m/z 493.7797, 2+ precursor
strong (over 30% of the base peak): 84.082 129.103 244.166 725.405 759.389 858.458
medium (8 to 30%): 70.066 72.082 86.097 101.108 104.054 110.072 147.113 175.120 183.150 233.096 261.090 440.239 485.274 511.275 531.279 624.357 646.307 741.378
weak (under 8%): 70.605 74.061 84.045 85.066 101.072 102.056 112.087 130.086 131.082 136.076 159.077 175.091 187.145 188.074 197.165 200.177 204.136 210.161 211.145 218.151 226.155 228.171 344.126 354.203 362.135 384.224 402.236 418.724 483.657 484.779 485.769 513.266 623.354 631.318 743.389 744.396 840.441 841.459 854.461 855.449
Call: KVLDEGTPK, probability 99%
Molecular formula: C43H75N11O15
Theoretical neutral mass: 985.5444 Da
Mass error: +0.4 ppm
Bond coverage: 7 of 8
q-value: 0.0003
Protein match: Thymidylate synthase (thyA, A0ABD0BTV1)
Protein positions: 10-18
Protein's organism: Enterobacter cloacae
Measured neutral mass: 985.545 Da
Order not fixed by the main ion series: G6-T7
Fragment ions: 129.103 = y1-H2O, 84.082 = K-NH3 immonium, 759.389 = y7, 244.166 = y2, 858.458 = y8, 86.097 = L/I immonium, 70.066 = P immonium, 101.108 = a1, 147.113 = y1, 72.082 = V immonium, 531.279 = y5, 646.307 = y6, 741.378 = y7-H2O, 484.779 = prec-H2O 2+, 74.061 = T immonium, 226.155 = y2-H2O, 228.171 = b2, 211.145 = b2-NH3, 84.045 = E-H2O immonium, 840.441 = b8, 130.086 = y1-NH3, 402.236 = y4, 513.266 = y5-H2O, 384.224 = y4-H2O, 743.389 = b7, 210.161 = b2-H2O, 102.056 = E immonium, 200.177 = a2

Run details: The sample was prepared from Enterobacter cloacae. Conditions of this sample: strain: ATCC 23355; material: cell lysate; extract: streptavidin enrichment of click-labelled proteins. Enzymatic digestion was performed using trypsin. The peptides were measured on Q Exactive Plus. The software merged each recognised isotope cluster into one peak at charge 1.